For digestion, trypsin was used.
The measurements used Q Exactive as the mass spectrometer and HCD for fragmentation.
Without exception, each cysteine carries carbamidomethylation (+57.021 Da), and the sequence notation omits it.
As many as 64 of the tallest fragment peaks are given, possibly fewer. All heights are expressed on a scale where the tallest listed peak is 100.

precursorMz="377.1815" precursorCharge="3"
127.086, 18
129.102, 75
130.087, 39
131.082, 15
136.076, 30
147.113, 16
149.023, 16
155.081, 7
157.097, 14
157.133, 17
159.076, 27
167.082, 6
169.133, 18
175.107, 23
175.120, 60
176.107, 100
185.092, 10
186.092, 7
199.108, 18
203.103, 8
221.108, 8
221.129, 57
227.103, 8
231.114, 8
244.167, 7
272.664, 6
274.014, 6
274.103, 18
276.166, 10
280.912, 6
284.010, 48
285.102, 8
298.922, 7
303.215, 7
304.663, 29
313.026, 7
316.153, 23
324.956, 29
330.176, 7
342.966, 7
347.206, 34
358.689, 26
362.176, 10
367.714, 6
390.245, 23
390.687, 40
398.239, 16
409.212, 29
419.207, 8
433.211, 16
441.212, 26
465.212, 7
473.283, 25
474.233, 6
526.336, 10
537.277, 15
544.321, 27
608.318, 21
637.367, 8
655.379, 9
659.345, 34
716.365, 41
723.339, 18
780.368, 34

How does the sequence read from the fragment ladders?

Since the precursor at m/z 377.1815 has charge 3+, its neutral mass is 1128.523 Da.

Take water plus a proton (19.018) as the start and read the y series from the C-terminus:
y1 175.120: +156.102 = R
y2 303.215: +128.095 = K
y3 390.245: +87.030 = S
y4 537.277: +147.032 = M(+15.99)
y5 608.318: +71.041 = A
y6 723.339: +115.021 = D
y7 780.368: +57.029 = G
Subtracting the last y ion from MH+: 349.16 = possibly W + Y

Partial sequence: [gap 349.16]GDAM(ox)SKR.

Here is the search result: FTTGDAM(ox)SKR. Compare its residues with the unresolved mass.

- FTT: calculated 349.164, observed 349.16
Its calculated mass is 1128.523 Da, and the precursor gives 1128.523.

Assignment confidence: 0.99
Marked peaks: 175.120 = y1, 221.129 = a2, 716.365 = y7-CH4SO, 390.687 = y7^2, 780.368 = y7, 659.345 = y6-CH4SO, 409.212 = y8-CH4SO^2, 304.663 = y5^2, 544.321 = y5-CH4SO, 358.689 = y7-CH4SO^2, 441.212 = y8^2, 473.283 = y4-CH4SO, 390.245 = y3, 608.318 = y5, 723.339 = y6, 274.103 = internal TGD, 537.277 = y4, 362.176 = y6^2, 231.114 = b2-H2O, 303.215 = y2, 330.176 = y6-CH4SO^2, 272.664 = y5-CH4SO^2